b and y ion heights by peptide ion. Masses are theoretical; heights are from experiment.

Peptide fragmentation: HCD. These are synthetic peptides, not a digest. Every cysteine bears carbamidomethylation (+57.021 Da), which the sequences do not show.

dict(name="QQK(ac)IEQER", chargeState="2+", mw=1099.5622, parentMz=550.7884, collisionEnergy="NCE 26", mz=[175.12, 257.12, 304.16, 422.73, 427.23, 432.22, 486.76, 540.31, 561.26, 674.35, 844.45, 926.46, 972.51], y=[15.00, 18.99, 13.00, 25.00, 8.00, 29.00, 5.00, 2.00, 100.00, 64.99, 46.00, 1.00, 2.00], assignment=["y1", "b2", "y2", "y6++", "b3", "y3", "y7++", "b4", "y4", "y5", "y6", "b7", "y7"])

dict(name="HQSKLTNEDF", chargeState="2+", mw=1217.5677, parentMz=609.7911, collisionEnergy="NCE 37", mz=[166.09, 266.12, 281.11, 348.20, 353.16, 410.16, 469.74, 481.25, 527.25, 594.34, 695.38, 809.43, 953.46, 1053.50], y=[73.00, 100.00, 25.00, 10.00, 21.00, 6.00, 9.00, 13.00, 16.00, 13.00, 14.00, 11.00, 12.00, 8.00], assignment=["y1", "b2", "y2", "b6++", "b3", "y3", "b8++", "b4", "b9++", "b5", "b6", "b7", "y8", "b9"])

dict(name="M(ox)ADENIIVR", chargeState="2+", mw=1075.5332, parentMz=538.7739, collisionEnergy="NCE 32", mz=[175.12, 219.08, 274.19, 334.11, 387.27, 463.15, 500.36, 577.19, 614.40, 690.28, 743.44, 858.47, 929.51], y=[42.99, 36.01, 36.01, 13.00, 58.98, 5.00, 23.00, 5.00, 37.99, 5.00, 52.98, 100.00, 38.99], assignment=["y1", "b2", "y2", "b3", "y3", "b4", "y4", "b5", "y5", "b6", "y6", "y7", "y8"])

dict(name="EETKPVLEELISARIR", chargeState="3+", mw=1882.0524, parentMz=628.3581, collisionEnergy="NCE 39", mz=[175.12, 259.09, 288.20, 414.77, 479.30, 515.34, 543.82, 600.36, 602.37, 649.89, 698.42, 715.46, 762.47, 812.99, 828.54, 957.58, 1086.63, 1199.71], y=[11.00, 8.00, 2.00, 4.00, 5.00, 1.00, 5.00, 15.00, 6.00, 10.00, 100.00, 4.00, 5.00, 6.00, 3.00, 3.00, 4.00, 4.00], assignment=["y1", "b2", "y2", "y7++", "y8++", "y4", "y9++", "y10++", "y5", "y11++", "y12++", "y6", "y13++", "y14++", "y7", "y8", "y9", "y10"])

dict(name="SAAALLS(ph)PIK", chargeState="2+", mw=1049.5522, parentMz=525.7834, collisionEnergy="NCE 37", mz=[147.11, 159.08, 230.11, 260.20, 301.15, 357.25, 375.71, 414.23, 524.25, 637.33, 750.42, 821.45, 892.49], y=[25.00, 100.00, 64.01, 6.00, 17.00, 46.00, 5.00, 2.00, 9.00, 14.00, 16.00, 17.00, 12.00], assignment=["y1", "b2", "b3", "y2", "b4", "y3", "y6++", "b5", "y4", "y5", "y6", "y7", "y8"])

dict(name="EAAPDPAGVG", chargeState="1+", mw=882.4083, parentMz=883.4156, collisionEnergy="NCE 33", mz=[201.09, 232.13, 272.12, 369.18, 400.22, 484.20, 515.25, 581.26, 612.30, 652.29, 683.34, 709.32, 808.38], y=[7.00, 4.00, 10.00, 4.00, 100.00, 6.00, 6.00, 4.00, 43.99, 6.00, 16.00, 7.00, 10.00], assignment=["b2", "y3", "b3", "b4", "y5", "b5", "y6", "b6", "y7", "b7", "y8", "b8", "b9"])

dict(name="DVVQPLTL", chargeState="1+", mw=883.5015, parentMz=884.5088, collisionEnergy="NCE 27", mz=[215.10, 233.15, 314.17, 346.23, 442.23, 443.29, 539.28, 571.34, 652.37, 670.41, 753.41], y=[15.00, 9.00, 17.00, 2.00, 12.00, 100.00, 5.00, 12.00, 9.00, 1.00, 11.00], assignment=["b2", "y2", "b3", "y3", "b4", "y4", "b5", "y5", "b6", "y6", "b7"])